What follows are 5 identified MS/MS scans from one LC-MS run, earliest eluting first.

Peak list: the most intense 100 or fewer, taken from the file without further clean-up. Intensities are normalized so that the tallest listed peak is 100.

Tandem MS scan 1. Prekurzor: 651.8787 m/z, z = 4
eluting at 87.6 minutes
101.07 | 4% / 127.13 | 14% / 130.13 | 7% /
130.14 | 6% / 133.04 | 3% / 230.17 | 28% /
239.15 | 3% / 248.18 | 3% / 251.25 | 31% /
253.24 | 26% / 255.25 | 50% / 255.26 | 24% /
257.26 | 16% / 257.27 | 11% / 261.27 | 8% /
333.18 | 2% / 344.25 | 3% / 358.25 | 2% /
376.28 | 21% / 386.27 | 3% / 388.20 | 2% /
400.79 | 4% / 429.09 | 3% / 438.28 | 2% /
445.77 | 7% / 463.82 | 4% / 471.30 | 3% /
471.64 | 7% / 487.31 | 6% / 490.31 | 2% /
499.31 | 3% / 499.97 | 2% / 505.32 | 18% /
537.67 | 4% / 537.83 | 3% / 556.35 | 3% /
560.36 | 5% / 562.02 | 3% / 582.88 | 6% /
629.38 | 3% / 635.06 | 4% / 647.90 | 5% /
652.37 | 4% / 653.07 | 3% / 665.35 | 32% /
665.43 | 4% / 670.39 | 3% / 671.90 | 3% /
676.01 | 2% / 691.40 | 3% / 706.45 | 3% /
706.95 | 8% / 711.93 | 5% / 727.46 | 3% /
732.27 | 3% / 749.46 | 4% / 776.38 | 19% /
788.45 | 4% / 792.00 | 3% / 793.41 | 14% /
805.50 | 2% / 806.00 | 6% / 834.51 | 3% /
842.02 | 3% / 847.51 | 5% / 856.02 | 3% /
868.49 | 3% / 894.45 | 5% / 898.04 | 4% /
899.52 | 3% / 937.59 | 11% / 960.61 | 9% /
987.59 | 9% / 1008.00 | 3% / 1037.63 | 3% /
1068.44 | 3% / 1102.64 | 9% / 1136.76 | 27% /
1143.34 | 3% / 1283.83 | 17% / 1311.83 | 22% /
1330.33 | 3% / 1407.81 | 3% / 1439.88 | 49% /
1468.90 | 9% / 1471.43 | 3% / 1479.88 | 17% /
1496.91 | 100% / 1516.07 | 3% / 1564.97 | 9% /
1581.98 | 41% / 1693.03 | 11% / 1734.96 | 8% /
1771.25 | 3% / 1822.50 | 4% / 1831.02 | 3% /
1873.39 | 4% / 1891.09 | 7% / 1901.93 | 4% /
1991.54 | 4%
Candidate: (+229.16)-RPNK(+229.16)PLFQGLTTQC(+57.02)EK(+229.16)
Est. probability: 99%
Assigned peaks:
101.07  imm(Q)
127.13  tag reporter
130.13  tag reporter
130.14  tag reporter
133.04  imm(C(cam))
230.17  whole tag
333.18  y3(2+)
376.28  y1
386.27  b1
388.20  y4-H2O(2+)
487.31  y2-H2O
505.32  y2
582.88  b6(2+)
647.90  b7-NH3(2+)
665.35  y3
711.93  b8-NH3(2+)
776.38  y4-NH3
793.41  y4
805.50  b10(2+)
847.51  b11-NH3(2+)
856.02  b11(2+)
894.45  y5
898.04  b12-NH3(2+)
937.59  b4-NH3
1283.83  a7
1311.83  b7
1439.88  b8
1479.88  b9-NH3
1496.91  b9
1693.03  b11-H2O

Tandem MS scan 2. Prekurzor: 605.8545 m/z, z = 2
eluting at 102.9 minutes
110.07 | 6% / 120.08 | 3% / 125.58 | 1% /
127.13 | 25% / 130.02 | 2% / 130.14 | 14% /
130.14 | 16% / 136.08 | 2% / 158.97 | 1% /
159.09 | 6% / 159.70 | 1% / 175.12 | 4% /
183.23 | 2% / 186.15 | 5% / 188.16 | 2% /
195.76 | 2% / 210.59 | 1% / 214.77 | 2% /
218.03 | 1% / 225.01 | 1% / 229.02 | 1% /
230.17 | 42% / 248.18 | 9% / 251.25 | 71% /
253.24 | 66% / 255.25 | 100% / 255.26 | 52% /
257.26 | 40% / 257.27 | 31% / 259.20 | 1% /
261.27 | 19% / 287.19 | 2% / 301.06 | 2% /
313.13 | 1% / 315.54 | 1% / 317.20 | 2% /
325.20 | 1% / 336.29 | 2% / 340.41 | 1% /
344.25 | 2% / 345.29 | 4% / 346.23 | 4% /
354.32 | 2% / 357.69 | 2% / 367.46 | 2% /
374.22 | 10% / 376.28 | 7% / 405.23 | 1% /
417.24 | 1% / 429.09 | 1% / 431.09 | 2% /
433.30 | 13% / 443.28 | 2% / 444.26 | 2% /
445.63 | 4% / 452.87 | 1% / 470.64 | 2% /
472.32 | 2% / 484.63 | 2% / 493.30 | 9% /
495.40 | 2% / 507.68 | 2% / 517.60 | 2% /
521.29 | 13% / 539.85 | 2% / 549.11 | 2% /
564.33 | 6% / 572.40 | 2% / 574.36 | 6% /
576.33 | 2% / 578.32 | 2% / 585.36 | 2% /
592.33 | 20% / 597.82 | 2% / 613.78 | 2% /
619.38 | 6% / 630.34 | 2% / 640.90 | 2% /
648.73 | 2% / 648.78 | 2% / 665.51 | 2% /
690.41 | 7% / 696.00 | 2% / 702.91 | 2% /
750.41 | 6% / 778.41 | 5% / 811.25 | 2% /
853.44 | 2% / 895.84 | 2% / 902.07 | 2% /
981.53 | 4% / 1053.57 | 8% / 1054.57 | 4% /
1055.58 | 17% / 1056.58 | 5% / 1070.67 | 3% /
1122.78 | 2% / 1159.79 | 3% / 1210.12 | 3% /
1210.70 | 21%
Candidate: (+229.16)-GSFAWGK(+229.16)
Est. probability: 90%
Assigned peaks:
120.08  imm(F)
127.13  tag reporter
130.14  tag reporter
130.14  tag reporter
159.09  imm(W)
230.17  whole tag
259.20  a1
287.19  b1
346.23  a2
374.22  b2
376.28  y1
433.30  y2
493.30  a3
521.29  b3
564.33  a4
592.33  b4
619.38  y3
690.41  y4
750.41  a5
778.41  b5
1210.70  precursor

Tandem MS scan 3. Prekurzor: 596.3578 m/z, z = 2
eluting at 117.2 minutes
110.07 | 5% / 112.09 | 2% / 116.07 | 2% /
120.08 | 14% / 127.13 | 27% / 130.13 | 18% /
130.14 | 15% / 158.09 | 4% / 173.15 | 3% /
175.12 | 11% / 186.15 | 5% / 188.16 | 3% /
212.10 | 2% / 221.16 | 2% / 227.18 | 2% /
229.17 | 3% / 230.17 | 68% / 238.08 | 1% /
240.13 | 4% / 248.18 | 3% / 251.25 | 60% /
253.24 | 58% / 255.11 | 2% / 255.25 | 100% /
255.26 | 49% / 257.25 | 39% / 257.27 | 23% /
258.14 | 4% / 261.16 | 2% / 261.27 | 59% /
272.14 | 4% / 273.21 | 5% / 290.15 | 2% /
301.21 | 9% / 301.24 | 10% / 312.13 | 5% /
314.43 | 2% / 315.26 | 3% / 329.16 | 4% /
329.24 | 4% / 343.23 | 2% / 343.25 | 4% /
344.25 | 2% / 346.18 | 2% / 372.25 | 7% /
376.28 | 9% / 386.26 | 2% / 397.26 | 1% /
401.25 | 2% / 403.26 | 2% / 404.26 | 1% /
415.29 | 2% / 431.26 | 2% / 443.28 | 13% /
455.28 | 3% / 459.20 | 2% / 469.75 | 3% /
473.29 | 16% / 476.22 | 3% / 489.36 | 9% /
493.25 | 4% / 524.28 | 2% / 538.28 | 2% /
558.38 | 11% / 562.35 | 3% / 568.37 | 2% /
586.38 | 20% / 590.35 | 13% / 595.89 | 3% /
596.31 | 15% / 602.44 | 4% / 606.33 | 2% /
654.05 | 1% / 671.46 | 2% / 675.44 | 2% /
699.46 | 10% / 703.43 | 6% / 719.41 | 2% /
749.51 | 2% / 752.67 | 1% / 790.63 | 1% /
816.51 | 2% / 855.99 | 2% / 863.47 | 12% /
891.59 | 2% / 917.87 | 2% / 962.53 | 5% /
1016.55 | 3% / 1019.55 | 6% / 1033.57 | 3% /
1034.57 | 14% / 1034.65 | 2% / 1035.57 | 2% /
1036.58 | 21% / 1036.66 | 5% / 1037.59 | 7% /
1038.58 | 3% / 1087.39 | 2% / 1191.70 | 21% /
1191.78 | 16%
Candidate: (+229.16)-VGSIIFGNR
Est. probability: 90%
Assigned peaks:
112.09  imm(R-NH3)
120.08  imm(F)
127.13  tag reporter
130.13  tag reporter
130.14  tag reporter
158.09  y1-NH3
175.12  y1
230.17  whole tag
272.14  y2-NH3
301.24  a1
329.16  y3-NH3
329.24  b1
346.18  y3
386.26  b2
455.28  b3-H2O
473.29  b3
476.22  y4-NH3
493.25  y4
558.38  a4
568.37  b4-H2O
586.38  b4
606.33  y5
671.46  a5
699.46  b5
719.41  y6
863.47  y8
1191.70  precursor
Probable co-eluting peptide: (+229.16)-AAAFILK(+229.16) (2+), giving b2 372.25, y1 376.28, b3 443.28, y2 489.36, b4 590.35, y3 602.44, b5 703.43, y4 749.51, b6 816.51, y6 891.59

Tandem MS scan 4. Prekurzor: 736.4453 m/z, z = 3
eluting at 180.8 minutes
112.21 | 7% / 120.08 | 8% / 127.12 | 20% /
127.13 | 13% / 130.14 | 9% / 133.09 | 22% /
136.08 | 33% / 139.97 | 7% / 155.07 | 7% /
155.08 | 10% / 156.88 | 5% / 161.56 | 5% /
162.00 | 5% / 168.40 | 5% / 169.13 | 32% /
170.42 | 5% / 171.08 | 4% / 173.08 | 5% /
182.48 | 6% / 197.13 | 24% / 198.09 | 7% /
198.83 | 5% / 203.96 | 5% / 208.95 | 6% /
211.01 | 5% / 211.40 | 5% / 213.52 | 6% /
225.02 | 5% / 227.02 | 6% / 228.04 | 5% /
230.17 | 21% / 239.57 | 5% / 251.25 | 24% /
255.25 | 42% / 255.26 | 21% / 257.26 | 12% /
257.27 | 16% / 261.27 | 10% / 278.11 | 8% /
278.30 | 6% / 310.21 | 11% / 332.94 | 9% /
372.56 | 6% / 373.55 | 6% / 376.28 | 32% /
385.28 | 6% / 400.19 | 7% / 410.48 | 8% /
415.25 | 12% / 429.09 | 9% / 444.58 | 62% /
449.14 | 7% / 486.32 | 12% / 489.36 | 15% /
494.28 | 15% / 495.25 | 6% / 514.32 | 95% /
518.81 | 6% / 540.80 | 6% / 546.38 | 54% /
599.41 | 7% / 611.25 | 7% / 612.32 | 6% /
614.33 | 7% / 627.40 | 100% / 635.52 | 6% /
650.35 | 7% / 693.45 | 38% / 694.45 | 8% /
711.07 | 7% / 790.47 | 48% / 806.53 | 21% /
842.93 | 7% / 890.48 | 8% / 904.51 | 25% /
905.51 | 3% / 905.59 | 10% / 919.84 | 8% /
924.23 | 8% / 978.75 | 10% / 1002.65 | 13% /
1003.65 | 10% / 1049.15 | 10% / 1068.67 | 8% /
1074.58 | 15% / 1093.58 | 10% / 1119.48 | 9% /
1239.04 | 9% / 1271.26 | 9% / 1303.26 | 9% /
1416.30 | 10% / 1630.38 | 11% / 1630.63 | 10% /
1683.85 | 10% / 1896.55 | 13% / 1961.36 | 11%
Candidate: (+229.16)-ANVIYNTSLPVLFGIK(+229.16)
Est. probability: 99%
Assigned peaks:
120.08  imm(F)
127.12  tag reporter
127.13  tag reporter
130.14  tag reporter
136.08  imm(Y)
169.13  int. PV-CO
197.13  int. PV
230.17  whole tag
278.11  int. YN
310.21  int. LPV
376.28  y1
415.25  b2
486.32  a3
489.36  y2
514.32  b3
546.38  y3
599.41  a4
627.40  b4
693.45  y4
694.45  y4 M+1
790.47  b5
806.53  y5
904.51  b6
905.51  b6 M+1
905.59  y6
1002.65  y7
1003.65  y7 M+1
1074.58  b8-H2O

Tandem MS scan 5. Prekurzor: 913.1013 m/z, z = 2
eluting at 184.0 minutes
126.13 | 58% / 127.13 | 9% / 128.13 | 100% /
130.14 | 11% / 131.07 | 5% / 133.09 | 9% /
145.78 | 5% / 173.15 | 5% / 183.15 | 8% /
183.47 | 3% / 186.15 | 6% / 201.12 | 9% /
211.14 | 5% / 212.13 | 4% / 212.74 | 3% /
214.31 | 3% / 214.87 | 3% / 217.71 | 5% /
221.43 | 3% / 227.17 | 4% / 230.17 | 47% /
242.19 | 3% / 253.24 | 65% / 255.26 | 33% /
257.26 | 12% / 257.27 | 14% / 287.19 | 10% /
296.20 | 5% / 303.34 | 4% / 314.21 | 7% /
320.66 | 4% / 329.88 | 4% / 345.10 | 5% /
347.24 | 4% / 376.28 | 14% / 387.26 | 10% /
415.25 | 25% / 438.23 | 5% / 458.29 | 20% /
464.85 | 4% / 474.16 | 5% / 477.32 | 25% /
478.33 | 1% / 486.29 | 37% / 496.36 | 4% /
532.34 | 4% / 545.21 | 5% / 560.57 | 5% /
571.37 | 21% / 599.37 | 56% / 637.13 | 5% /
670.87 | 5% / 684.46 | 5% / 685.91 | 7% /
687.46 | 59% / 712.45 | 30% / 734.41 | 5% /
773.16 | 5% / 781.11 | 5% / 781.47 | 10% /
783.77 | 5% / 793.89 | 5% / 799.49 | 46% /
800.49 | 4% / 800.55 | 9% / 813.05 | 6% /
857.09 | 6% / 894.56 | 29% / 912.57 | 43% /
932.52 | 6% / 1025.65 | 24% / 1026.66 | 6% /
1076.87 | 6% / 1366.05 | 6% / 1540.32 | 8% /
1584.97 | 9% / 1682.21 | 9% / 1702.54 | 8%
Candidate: (+229.16)-GQALISLILPITK(+229.16)
Est. probability: 99%
Assigned peaks:
126.13  tag reporter
127.13  tag reporter
128.13  tag reporter
130.14  tag reporter
183.15  int. LP-CO
201.12  int. IS
211.14  int. LP
227.17  int. LI
230.17  whole tag
287.19  b1
296.20  int. LIS-H2O
314.21  int. LIS
376.28  y1
387.26  a2
415.25  b2
458.29  a3
477.32  y2
478.33  y2 M+1
486.29  b3
571.37  a4
599.37  b4
684.46  a5
687.46  y4
712.45  b5
781.47  b6-H2O
799.49  b6
800.49  b6 M+1
800.55  y5
894.56  b7-H2O
1025.65  b8
1026.66  b8 M+1

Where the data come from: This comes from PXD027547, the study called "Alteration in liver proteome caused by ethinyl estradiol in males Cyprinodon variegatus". The sample under study is from Cyprinodon variegatus. Enzyme used for proteolysis: trypsin. The peptides were measured on LTQ Orbitrap Elite.